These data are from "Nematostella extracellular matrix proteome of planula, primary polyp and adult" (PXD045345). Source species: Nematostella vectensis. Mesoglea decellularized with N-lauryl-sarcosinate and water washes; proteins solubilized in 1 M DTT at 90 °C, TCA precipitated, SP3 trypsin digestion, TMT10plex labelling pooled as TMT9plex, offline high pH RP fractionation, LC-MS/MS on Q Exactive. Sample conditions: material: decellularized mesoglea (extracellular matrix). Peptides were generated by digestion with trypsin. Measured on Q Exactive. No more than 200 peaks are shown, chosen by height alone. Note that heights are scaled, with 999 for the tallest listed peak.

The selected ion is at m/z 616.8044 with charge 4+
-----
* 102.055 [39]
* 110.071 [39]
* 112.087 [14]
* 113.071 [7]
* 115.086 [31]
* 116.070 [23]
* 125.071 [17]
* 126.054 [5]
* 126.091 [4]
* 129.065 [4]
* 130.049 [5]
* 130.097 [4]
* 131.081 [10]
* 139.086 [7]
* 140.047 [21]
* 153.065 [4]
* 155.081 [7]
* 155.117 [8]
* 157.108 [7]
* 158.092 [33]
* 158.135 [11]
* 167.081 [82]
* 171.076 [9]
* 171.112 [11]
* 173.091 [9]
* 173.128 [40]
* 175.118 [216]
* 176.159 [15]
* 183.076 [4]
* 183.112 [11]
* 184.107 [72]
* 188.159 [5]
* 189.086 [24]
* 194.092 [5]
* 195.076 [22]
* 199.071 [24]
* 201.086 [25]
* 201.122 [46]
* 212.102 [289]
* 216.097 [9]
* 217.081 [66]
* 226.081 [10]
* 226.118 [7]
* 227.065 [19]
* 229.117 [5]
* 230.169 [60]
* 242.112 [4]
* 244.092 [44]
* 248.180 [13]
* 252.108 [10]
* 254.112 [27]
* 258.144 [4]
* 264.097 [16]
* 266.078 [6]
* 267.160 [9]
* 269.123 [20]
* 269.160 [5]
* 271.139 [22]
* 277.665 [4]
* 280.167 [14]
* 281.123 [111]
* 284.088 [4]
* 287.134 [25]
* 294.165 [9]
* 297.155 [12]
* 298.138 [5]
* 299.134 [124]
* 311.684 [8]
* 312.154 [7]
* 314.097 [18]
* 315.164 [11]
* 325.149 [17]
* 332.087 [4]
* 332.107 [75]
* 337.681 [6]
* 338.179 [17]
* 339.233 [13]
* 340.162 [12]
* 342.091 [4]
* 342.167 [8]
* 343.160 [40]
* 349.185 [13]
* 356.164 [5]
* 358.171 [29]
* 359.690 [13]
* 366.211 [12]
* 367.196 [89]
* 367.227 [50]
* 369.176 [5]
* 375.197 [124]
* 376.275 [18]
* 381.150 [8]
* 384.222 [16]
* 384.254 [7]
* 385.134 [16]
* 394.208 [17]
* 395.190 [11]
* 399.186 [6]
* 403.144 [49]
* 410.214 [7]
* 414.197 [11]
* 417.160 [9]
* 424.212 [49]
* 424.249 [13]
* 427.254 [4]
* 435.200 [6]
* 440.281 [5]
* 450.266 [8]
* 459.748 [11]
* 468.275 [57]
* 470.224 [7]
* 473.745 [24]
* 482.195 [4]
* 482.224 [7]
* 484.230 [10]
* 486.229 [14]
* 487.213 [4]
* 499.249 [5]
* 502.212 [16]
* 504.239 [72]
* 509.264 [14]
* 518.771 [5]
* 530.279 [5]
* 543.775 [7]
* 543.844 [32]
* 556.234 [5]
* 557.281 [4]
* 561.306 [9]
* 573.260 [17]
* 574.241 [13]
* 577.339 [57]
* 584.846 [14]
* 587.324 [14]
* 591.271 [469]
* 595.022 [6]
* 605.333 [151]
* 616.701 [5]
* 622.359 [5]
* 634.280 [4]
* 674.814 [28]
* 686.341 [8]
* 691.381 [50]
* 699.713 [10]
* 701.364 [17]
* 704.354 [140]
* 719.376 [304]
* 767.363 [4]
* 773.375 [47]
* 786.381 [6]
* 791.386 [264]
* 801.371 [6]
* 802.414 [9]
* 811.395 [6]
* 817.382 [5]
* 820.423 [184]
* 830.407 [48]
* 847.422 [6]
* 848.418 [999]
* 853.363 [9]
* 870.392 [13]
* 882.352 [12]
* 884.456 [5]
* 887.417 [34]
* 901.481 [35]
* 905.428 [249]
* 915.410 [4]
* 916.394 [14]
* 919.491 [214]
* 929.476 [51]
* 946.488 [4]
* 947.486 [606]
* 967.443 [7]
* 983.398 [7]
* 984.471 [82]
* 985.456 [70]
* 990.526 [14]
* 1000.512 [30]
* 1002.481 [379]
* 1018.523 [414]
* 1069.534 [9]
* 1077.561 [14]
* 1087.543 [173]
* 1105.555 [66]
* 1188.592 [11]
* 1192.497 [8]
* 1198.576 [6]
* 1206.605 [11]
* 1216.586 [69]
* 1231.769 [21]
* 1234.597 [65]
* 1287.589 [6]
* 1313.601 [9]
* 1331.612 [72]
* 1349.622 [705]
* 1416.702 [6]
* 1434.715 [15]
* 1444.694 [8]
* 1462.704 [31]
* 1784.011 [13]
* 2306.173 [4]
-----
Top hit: [TMT6plex]-HTHNEVASEDIPNSLSEAER
Estimated confidence: 99%
Other contenders: -
Molecular formula: C99[13C]4H163N30[15N]O39; Error: +2.3 ppm; Explained intensity: 86%; Species: Nematostella vectensis; Stretches of unproven order: A18-E19
Peaks accounted for:
848.418 b5
1349.622 b10
947.486 b6
591.271 y5
1018.523 b7
1002.481 y9
719.376 b4
212.102 int PN
791.386 y7
905.428 y8
175.118 y1
919.491 a6
820.423 a5
1087.543 b8-H2O
605.333 b3
704.354 y6
299.134 int PNS
375.197 y3
281.123 int PNS-H2O
984.471 y9-H2O
332.107 int SED
504.239 y4
184.107 int PN-CO
1331.612 b10-H2O
985.456 y9-NH3
1216.586 b9-H2O
1105.555 b8
217.081 int SE
1234.597 b9
230.169 cleaved tag
577.339 a3
468.275 b2
929.476 b6-H2O
367.227 b1
691.381 a4
403.144 int ASED
830.407 b5-H2O
773.375 y7-H2O
201.122 int SL
244.092 int NE
343.160 int NEV
173.128 int SL-CO
102.055 immonium E
110.071 immonium H
887.417 y8-H2O
158.092 y1-NH3
1462.704 b11
1000.512 b7-H2O
358.171 y3-NH3
287.134 y2-NH3
201.086 int EA
189.086 int SE-CO
199.071 int SE-H2O
314.097 int SED-H2O
325.149 int NEV-H2O
701.364 b4-H2O
573.260 y5-H2O
1434.715 a11
990.526 a7
1077.561 a8
112.087 immonium R-NH3
587.324 b3-H2O
486.229 y4-H2O
339.233 a1
574.241 y5-NH3
297.155 int NSL-H2O
183.112 int SL-H2O
414.197 int NEVA
171.112 int VA
1206.605 a9
315.164 int NSL
226.081 int NE-H2O
252.108 int HN
216.097 int NE-CO
173.091 int EA-CO
294.165 b3-H2O 2+
417.160 int SEAE
686.341 y6-H2O
450.266 b2-H2O
381.150 int HNE
1444.694 b11-H2O
157.108 y1-H2O
229.117 int EV
499.249 int PNSLS
440.281 a2
183.076 int EA-H2O
258.144 int VAS
482.195 int THNE
487.213 y4-NH3